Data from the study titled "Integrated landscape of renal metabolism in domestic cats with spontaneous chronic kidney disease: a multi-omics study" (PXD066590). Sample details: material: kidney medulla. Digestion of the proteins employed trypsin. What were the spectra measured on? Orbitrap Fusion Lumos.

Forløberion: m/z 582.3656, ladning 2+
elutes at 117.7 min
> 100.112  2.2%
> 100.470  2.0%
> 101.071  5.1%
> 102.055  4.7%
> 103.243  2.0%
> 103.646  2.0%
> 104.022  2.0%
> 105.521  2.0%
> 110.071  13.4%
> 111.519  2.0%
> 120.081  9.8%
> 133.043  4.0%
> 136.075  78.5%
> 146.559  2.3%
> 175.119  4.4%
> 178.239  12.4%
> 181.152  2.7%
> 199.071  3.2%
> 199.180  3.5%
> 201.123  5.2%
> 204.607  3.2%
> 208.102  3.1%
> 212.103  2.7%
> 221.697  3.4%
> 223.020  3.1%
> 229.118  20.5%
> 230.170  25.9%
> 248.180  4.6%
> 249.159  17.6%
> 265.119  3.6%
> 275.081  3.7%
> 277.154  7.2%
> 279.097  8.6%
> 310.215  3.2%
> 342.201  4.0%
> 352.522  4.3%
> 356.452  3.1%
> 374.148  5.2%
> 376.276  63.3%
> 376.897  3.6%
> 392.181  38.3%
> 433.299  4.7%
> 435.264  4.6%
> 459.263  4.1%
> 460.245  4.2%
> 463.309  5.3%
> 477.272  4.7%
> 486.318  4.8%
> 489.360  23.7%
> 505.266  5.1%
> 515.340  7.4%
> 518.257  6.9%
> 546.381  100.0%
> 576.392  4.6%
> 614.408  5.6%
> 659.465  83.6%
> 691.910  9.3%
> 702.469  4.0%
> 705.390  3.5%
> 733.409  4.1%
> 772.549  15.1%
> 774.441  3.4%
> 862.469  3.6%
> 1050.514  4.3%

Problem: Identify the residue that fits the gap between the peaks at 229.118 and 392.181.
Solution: The residue matching the gap of 163.063 is tyrosine (Y), residue mass 163.063.

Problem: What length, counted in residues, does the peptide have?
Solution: Length: 8 residues.

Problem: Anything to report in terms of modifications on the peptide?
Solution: Yes. Reportable: a TMT 6/10/11-plex tag on K8.

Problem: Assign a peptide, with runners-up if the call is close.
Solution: LDYILGLK[+229.1629]
Chance of being right: 0.99
Competing matches: -

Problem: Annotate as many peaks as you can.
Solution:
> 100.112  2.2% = ?
> 100.470  2.0% = ?
> 101.071  5.1% = ?
> 102.055  4.7% = ?
> 103.243  2.0% = ?
> 103.646  2.0% = ?
> 104.022  2.0% = ?
> 105.521  2.0% = ?
> 110.071  13.4% = ?
> 111.519  2.0% = ?
> 120.081  9.8% = ?
> 133.043  4.0% = ?
> 136.075  78.5% = Imm-Y
> 146.559  2.3% = ?
> 175.119  4.4% = ?
> 178.239  12.4% = ?
> 181.152  2.7% = ?
> 199.071  3.2% = ?
> 199.180  3.5% = ?
> 201.123  5.2% = a2+
> 204.607  3.2% = ?
> 208.102  3.1% = ?
> 212.103  2.7% = ?
> 221.697  3.4% = ?
> 223.020  3.1% = ?
> 229.118  20.5% = b2+
> 230.170  25.9% = tag ion
> 248.180  4.6% = ?
> 249.159  17.6% = internal-YI-CO
> 265.119  3.6% = ?
> 275.081  3.7% = ?
> 277.154  7.2% = internal-YI
> 279.097  8.6% = internal-DY
> 310.215  3.2% = ?
> 342.201  4.0% = ?
> 352.522  4.3% = ?
> 356.452  3.1% = ?
> 374.148  5.2% = ?
> 376.276  63.3% = y1+
> 376.897  3.6% = ?
> 392.181  38.3% = b3+
> 433.299  4.7% = ?
> 435.264  4.6% = ?
> 459.263  4.1% = ?
> 460.245  4.2% = ?
> 463.309  5.3% = ?
> 477.272  4.7% = a4+
> 486.318  4.8% = ?
> 489.360  23.7% = y2+
> 505.266  5.1% = b4+
> 515.340  7.4% = ?
> 518.257  6.9% = ?
> 546.381  100.0% = y3+
> 576.392  4.6% = ?
> 614.408  5.6% = ?
> 659.465  83.6% = y4+
> 691.910  9.3% = ?
> 702.469  4.0% = ?
> 705.390  3.5% = ?
> 733.409  4.1% = ?
> 772.549  15.1% = y5+
> 774.441  3.4% = ?
> 862.469  3.6% = ?
> 1050.514  4.3% = ?

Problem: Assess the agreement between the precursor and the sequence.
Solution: The calculated value is m/z 582.3655, and the resulting error is +0.2 ppm.

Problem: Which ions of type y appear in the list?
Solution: y1, y2, y3, y4 and y5.